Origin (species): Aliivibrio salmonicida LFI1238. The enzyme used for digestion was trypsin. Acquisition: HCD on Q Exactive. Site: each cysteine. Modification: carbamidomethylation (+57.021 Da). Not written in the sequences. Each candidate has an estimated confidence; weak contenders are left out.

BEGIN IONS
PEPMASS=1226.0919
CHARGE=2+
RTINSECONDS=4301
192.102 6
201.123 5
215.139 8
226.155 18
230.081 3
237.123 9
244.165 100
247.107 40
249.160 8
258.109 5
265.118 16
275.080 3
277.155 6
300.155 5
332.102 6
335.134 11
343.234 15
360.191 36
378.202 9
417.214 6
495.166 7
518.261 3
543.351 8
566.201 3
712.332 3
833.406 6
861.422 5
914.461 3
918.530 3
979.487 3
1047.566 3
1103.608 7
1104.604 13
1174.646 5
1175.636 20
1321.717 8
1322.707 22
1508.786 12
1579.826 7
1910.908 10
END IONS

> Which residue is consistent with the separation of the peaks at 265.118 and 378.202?
With a residue mass of 113.084, leucine or isoleucine (L/I) matches the gap of 113.084.

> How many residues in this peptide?
Peptide length = 21 residues.

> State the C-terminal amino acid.
Lysine, K.

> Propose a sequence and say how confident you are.
YTLYGNCAWFAGELFN[+0.9840]SLVPK
Match probability: 0.95
Lower-ranked matches: n/a

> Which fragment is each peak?
SL internal = 201.12; TL internal = 215.14; y2-H2O = 226.16; a2 = 237.12; y2 = 244.17; b2-H2O = 247.11; LY-CO internal = 249.16; AGE internal = 258.11; b2 = 265.12; NC internal = 275.08; LY internal = 277.16; GEL internal = 300.16; GNC internal = 332.10; YGN internal = 335.13; y3 = 343.23; b3-H2O = 360.19; b3 = 378.20; YGNC internal = 495.17; y5 = 543.35; b6 = 712.33; y15-H2O++ = 861.42; y8 = 918.53; y9 = 1047.57; y10 = 1104.60; y11 = 1175.64; y12 = 1322.71; y13 = 1508.79; y14 = 1579.83; y17 = 1910.91

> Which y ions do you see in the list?
y2, y3, y5, y8, y9, y10, y11, y12, y13, y14 and y17.

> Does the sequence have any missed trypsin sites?
Count: 0.